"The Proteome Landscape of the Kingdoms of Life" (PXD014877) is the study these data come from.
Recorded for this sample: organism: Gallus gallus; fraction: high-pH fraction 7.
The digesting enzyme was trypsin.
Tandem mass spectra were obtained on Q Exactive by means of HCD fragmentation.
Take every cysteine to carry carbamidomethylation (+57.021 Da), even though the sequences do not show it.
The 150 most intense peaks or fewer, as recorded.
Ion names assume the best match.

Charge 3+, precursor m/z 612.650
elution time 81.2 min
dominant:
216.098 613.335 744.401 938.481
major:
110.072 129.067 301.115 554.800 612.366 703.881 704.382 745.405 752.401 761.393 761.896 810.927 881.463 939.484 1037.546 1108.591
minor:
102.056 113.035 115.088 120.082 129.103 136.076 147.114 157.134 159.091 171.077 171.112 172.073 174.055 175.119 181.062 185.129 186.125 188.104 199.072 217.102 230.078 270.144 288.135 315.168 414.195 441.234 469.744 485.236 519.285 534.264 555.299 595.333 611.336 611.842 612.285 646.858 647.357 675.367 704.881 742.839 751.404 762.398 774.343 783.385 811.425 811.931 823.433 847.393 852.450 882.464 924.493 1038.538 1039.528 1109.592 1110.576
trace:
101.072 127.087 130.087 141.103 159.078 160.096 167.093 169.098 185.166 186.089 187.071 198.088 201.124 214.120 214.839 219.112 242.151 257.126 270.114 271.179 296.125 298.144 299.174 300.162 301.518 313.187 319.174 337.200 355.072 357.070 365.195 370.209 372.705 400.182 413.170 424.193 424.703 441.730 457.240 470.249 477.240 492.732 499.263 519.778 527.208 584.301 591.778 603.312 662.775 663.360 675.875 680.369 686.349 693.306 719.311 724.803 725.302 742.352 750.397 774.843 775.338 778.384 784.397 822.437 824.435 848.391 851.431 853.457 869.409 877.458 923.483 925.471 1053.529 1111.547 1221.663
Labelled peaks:
216.10  b2+
744.40  y8+
938.48  y10+
761.39  y17++
761.90  y17++ M+1
745.41  y8+ M+1
703.88  y16++
1108.59  y12+
301.12  N[+0.9840]GGA internal
810.93  y18++
704.38  y16++ M+1
939.48  y10+ M+1
110.07  imm H
554.80  y12++
1037.55  y11+
129.07  GA internal
881.46  y9+
811.43  y18++ M+1
534.26  y6+
1109.59  y12+ M+1
519.29  y11++
171.11  AV internal
762.40  y17++ M+2
675.37  y15++
199.07  b2-NH3+
704.88  y16++ M+2
315.17  b3+
555.30  y12++ M+1
646.86  y14++
882.46  y9+ M+1
185.13  AI internal
157.13  AI-CO internal
188.10  a2+
469.74  y10++
811.93  y18++ M+2
217.10  b2+ M+1
441.23  y9++
186.13  NV-CO internal
175.12  y1+
230.08  N[+0.9840]GG internal
647.36  y14++ M+1
198.09  b2-H2O+
365.20  AVGH internal
372.71  y8++
413.17  b4-NH3+
313.19  GAIA internal
214.12  NV internal
101.07  GA-CO internal
1221.66  y13+
242.15  GAI internal
159.08  AS internal
298.14  b3-NH3+
186.09  GGA internal
299.17  GGAI internal
470.25  y10++ M+1
319.17  y3+
527.21  b6-NH3+
477.24  y5+
Best match: TNVN[+0.9840]GGAIAVGHPLGASGSR
Reliability: 99%
Chemical formula: C76H126N26O27; Share of listed intensity explained: 61%; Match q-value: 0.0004; Order not shown by the fragments: T1-N2, P13-L14, A16-S17, G18-S19